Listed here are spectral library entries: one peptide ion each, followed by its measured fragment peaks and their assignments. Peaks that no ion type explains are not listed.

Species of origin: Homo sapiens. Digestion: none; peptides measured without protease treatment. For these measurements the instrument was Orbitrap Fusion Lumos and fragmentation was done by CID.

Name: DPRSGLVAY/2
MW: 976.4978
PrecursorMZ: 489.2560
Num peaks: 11
182.081 50 y1
253.118 43 y2
352.186 10 y3
363.200 4 b7^2+
369.189 3 b3
398.719 89 b8^2+
431.742 7 y8^2+
511.296 2 internal PRSGL
610.366 15 internal PRSGLV
725.394 72 b7
796.431 100 b8
Estimated probability: 0.99

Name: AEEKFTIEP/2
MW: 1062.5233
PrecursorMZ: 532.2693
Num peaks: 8
227.103 14 y2-H2O
245.113 3 y2
465.729 4 b8-H2O^2+
474.736 16 b8^2+
819.426 29 b7
846.422 7 y7-NH3
863.451 9 y7
948.468 100 b8
Estimated probability: 0.99

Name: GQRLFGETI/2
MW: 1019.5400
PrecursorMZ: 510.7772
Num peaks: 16
215.139 12 y2-H2O
233.150 40 y2
342.188 19 b3
401.203 36 y4-H2O
436.225 56 b8-H2O^2+
438.245 10 b4-NH3
445.230 100 b8^2+
455.272 36 b4
548.271 10 y5-H2O
566.283 20 y5
602.341 81 b5
659.362 17 b6
679.366 9 y6
788.405 98 b7
835.468 9 y7
889.452 30 b8
Estimated probability: 0.99

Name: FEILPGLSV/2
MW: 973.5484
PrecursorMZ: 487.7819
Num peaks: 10
205.118 10 y2
277.118 4 b2
390.202 21 b3
454.267 2 y5-H2O
472.276 100 y5
503.286 65 b4
585.361 6 y6
770.445 21 b7
839.472 2 b8-H2O
857.485 12 b8
Estimated probability: 0.99

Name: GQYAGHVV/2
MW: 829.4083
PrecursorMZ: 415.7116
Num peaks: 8
169.061 18 b2-NH3
186.087 27 b2
294.155 5 internal GHV
349.150 23 b3
411.235 6 y4
482.272 42 y5
645.336 100 y6
713.340 6 b7
Estimated probability: 0.95